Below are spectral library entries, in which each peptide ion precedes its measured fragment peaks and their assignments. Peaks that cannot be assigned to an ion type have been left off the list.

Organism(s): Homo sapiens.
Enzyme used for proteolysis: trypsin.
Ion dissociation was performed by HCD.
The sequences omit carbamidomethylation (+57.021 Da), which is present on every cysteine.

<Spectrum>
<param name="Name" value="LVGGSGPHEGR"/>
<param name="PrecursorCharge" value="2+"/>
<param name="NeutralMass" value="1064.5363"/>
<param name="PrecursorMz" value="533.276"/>
<peakList>
<peak mz="110.071" intensity="2" assignment="Imm-H"/>
<peak mz="129.102" intensity="9" assignment="int VG-CO"/>
<peak mz="157.097" intensity="2" assignment="int VG"/>
<peak mz="175.119" intensity="4" assignment="y1"/>
<peak mz="185.165" intensity="95" assignment="a2"/>
<peak mz="202.082" intensity="2" assignment="int GGS"/>
<peak mz="213.160" intensity="16" assignment="b2"/>
<peak mz="214.119" intensity="1" assignment="int VGG"/>
<peak mz="232.141" intensity="15" assignment="y2"/>
<peak mz="235.119" intensity="1" assignment="int PH"/>
<peak mz="259.104" intensity="2" assignment="int GGSG"/>
<peak mz="270.182" intensity="2" assignment="b3"/>
<peak mz="361.184" intensity="7" assignment="y3"/>
<peak mz="498.243" intensity="4" assignment="y4"/>
<peak mz="578.270" intensity="2" assignment="y5-NH3"/>
<peak mz="595.296" intensity="10" assignment="y5"/>
<peak mz="652.316" intensity="13" assignment="y6"/>
<peak mz="739.349" intensity="6" assignment="y7"/>
<peak mz="796.369" intensity="9" assignment="y8"/>
<peak mz="835.376" intensity="4" assignment="y9-H2O"/>
<peak mz="836.365" intensity="8" assignment="y9-NH3"/>
<peak mz="853.391" intensity="100" assignment="y9"/>
<peak mz="952.460" intensity="11" assignment="y10"/>
</peakList>
</Spectrum>
Est. probability: 0.99